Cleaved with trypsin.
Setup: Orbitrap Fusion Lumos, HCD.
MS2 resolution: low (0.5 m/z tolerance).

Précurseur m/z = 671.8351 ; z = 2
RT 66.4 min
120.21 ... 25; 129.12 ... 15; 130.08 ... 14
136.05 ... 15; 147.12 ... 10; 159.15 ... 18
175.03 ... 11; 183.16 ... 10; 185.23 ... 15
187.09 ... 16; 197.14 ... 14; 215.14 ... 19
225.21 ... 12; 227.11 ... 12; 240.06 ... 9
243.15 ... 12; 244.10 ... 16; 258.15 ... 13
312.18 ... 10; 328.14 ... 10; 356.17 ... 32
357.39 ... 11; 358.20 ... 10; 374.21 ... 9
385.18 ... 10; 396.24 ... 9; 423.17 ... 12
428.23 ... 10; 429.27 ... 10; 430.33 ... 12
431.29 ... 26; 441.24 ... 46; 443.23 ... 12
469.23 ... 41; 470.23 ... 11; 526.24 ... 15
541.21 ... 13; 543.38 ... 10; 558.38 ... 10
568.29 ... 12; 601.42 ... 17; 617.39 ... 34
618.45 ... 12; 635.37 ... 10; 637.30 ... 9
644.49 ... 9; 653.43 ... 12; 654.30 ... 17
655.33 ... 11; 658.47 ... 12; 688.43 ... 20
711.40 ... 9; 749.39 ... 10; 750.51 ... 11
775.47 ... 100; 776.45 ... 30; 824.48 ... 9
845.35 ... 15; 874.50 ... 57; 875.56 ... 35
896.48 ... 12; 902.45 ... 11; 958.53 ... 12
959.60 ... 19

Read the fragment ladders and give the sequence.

The precursor sits at m/z 671.8351 with charge 2+, so the neutral mass is 1341.656 Da.

We read the y series from the C-terminus, starting from water plus a proton (19.018):
y1 147.12: +128.10 = K/Q
y3 374.21: +227.09 = a gap that could be A + R, or K/Q + V, or L/I + N
y4 431.29: +57.08 = G
y5 617.39: +186.10 = W
y6 688.43: +71.04 = A
y7 775.47: +87.04 = S
y8 874.50: +99.03 = V
End of the y ladder to MH+: 468.16 = a gap of unknown composition

b series read N-terminus first; origin at a proton (1.007):
b2 227.11: +226.10 = a gap that could be E + P, or L/I + L/I
b3 356.17: +129.06 = E
b4 469.23: +113.06 = L/I
b5 568.29: +99.06 = V

Reading, N- to C-terminus: {226.10}ELVSAWG{227.09}(K/Q) (unresolved stretches are given as masses). Each L may be isoleucine.

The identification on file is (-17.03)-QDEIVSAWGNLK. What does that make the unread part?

- (-17.03)-QD: calculated 226.059, observed 226.10
- NL: calculated 227.127, observed 227.09
Whole peptide: calculated 1341.656 Da, measured 1341.656.

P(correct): 99%
Peaks accounted for:
129.12: y1-H2O
147.12: y1
159.15: immonium W
227.11: b2
328.14: a3
356.17: b3
374.21: y3
431.29: y4
441.24: a4
469.23: b4
470.23: b4 13C
568.29: b5
617.39: y5
618.45: y5 13C
637.30: b6-H2O
688.43: y6
775.47: y7
776.45: y7 13C
874.50: y8
875.56: y8 13C